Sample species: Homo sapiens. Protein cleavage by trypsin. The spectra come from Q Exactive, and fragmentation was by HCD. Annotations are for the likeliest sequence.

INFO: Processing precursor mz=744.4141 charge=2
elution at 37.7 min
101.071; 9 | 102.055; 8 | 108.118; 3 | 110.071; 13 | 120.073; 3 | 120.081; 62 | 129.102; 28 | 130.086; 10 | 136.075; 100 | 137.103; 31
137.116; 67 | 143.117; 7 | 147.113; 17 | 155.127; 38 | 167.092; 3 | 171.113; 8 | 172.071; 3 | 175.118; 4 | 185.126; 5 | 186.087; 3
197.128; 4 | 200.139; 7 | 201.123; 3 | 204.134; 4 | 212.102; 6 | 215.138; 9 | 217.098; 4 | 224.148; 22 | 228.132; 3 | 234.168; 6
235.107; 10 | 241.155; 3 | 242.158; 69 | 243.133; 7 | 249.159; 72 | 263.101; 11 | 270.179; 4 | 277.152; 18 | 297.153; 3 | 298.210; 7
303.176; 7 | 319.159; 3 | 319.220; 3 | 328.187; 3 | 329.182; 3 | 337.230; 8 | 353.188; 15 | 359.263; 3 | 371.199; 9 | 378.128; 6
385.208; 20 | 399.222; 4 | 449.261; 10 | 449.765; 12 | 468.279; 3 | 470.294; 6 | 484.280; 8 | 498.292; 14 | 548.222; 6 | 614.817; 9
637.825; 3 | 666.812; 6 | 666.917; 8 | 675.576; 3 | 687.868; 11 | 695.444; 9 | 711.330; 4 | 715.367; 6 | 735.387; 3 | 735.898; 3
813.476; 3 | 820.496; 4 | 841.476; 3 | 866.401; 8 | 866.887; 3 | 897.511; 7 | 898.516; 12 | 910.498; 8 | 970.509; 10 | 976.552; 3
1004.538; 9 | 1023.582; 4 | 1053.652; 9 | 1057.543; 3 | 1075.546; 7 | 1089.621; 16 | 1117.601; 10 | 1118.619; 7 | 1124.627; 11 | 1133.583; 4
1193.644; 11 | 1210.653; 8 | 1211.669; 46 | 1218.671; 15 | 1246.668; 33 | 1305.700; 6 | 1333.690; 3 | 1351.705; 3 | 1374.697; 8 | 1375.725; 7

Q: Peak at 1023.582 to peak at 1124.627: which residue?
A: The separation is 101.045, consistent with threonine (T) at residue mass 101.048.

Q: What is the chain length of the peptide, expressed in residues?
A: It contains 12 residues.

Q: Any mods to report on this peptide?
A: Yes, the peptide bears a heavy SILAC label on R6 and a heavy SILAC label on K12.

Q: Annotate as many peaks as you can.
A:
155.127	y1 +K(+8)
242.158	y2 +S
371.199	y3 +E
484.280	y4 +L
910.498	y7 +R(+10)PY
1023.582	y8 +I
1124.627	y9 +T
1211.669	y10 +S
687.868	y11^2+ +Y
277.152	b2 +LY
841.476	b7
1004.538	b8 +Y
1117.601	b9 +L
1246.668	b10 +E
1333.690	b11 +S
137.116	y1-18
224.148	y2-18
353.188	y3-18
1193.644	y10-18
614.817	b10-18^2+
249.159	a2
813.476	a7
1089.621	a9
1218.671	a10
1305.700	a11
735.898	precursor-17^2+
197.128	int. TI-18
215.138	int. TI
243.133	int. LE
468.279	int. STIR(+10)
102.055	Imm-E
136.075	Imm-Y

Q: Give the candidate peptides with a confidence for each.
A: LYSTIR(+10)PYLESK(+8)
Est. probability: 0.99

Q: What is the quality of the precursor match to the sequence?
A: Calculation gives m/z 744.4148, hence an error of -0.9 ppm.

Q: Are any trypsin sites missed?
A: No missed cleavages.

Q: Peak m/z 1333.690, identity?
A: m/z 1333.690 is due to b11, that is, the first 11 residues (LYSTIRPYLES), charge 1+.